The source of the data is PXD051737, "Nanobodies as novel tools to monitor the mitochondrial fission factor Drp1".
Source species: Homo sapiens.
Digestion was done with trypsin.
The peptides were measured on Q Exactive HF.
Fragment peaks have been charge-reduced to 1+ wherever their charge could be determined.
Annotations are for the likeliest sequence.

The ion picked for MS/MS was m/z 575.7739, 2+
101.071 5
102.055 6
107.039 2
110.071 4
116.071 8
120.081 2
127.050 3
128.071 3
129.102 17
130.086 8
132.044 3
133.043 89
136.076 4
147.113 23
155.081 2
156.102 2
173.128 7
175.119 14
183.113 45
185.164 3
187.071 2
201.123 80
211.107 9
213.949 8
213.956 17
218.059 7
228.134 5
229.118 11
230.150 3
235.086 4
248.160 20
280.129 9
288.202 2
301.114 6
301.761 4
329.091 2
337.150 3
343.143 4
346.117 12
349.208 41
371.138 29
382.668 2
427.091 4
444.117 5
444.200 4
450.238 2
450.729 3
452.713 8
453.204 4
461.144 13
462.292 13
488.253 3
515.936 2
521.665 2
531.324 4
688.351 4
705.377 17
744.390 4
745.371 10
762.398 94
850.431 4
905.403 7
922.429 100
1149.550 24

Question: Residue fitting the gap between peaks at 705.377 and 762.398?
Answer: The step is 57.021; glycine (G) has residue mass 57.021 and matches it.

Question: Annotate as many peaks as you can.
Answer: 147.113 -> y1, 248.160 -> y2, 349.208 -> y3, 462.292 -> y4, 705.377 -> y6, 762.398 -> y7, 922.429 -> y8, 229.118 -> b2, 129.102 -> y1-H2O, 130.086 -> y1-NH3, 230.150 -> y2-H2O, 688.351 -> y6-NH3, 744.390 -> y7-H2O, 745.371 -> y7-NH3, 905.403 -> y8-NH3, 452.713 -> y8-H2O++, 453.204 -> y8-NH3++, 211.107 -> b2-H2O, 371.138 -> b3-H2O, 102.055 -> a1, 201.123 -> a2, 218.059 -> internal C(cam)G, 301.114 -> internal GQD, 346.117 -> internal C(cam)GQ, 461.144 -> internal C(cam)GQD, 101.071 -> immonium Q, 133.043 -> immonium C(cam)

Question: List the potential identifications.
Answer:
* EVC(cam)GQDITTK: high

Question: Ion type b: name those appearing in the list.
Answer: b2.

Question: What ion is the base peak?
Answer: Assignment for m/z 922.429: y8, i.e. the last 8 residues (CGQDITTK), charge 1+.

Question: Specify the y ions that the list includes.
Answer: y1, y2, y3, y4, y6, y7 and y8.

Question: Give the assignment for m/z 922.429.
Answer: At m/z 922.429: y8, corresponding to the last 8 residues (CGQDITTK), charge 1+.